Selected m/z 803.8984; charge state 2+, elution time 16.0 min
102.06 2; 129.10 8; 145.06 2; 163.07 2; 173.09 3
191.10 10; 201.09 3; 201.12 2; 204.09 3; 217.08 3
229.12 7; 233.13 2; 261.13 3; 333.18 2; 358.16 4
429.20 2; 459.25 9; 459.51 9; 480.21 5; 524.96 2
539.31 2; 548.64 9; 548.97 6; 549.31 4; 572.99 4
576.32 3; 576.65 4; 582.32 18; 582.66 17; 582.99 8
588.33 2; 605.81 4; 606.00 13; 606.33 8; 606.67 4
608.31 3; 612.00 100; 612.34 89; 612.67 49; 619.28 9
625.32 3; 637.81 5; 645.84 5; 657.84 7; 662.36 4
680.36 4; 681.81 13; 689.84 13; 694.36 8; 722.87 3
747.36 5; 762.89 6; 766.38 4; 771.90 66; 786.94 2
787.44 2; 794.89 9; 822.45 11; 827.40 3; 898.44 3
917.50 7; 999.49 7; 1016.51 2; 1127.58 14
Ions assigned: y2 +SG = 163.07, y4 +LG = 333.18, y5 +M(+15.99) = 480.21, y6 +K = 608.31, y12(2+) = 625.32, y13(2+) +E = 689.84, y14(2+) +D = 747.36, b2 +ID = 229.12, b3 +E = 358.16, b4 +A = 429.20, b7 +NQR = 827.40, b8 +A = 898.44, b9 +T = 999.49, b10 +K = 1127.58, b11(2+) +M(+15.99) = 637.81, b12(2+) +L = 694.36, b13(2+) +G = 722.87, b14(2+) +S = 766.38, y2-H2O = 145.06, y13-CH4SO(2+) = 657.84, a2 = 201.12, p-CH4SO(2+) = 771.90, p-H2O(2+) = 794.89, imm. E = 102.06
Putative IDs:
#1 IDEANQRATKM(+15.99)LGSG (99%)
Precursor error: +2.6 ppm
Share of listed intensity explained: 28%
Source protein: Synaptosomal-associated protein 25 (Snap25, P60879)
Neutral mass: 1605.782 Da
Residues whose order the peaks leave open: N5-R7

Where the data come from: Species: Mus musculus. Sample conditions: material: brain; strain: C57BL/KS; genotype: Lepr db/+; health: lean control; time: age 15 weeks. Digestion: none; peptides measured without protease treatment. The technique used to fragment the peptides was HCD.